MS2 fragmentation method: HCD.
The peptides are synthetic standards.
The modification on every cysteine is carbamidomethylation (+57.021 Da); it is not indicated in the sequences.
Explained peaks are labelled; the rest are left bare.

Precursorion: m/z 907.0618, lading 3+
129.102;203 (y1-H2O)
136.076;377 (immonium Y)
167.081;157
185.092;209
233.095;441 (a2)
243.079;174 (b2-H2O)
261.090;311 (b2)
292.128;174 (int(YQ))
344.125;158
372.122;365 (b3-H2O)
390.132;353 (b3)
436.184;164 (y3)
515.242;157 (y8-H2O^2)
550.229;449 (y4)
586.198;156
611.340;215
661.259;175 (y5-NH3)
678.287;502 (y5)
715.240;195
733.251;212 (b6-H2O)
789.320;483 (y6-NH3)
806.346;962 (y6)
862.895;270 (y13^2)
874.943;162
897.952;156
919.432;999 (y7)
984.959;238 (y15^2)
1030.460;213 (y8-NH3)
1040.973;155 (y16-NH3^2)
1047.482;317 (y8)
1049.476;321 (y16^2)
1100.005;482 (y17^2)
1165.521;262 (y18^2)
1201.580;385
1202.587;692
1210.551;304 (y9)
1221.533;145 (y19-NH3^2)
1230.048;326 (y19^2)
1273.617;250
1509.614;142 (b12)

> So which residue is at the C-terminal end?
Lysine, i.e. K.

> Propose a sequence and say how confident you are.
EMEMTEMLKQEEYQIQQNCEK
Probability correct: 99%

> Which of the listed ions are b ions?
b2, b3 and b12.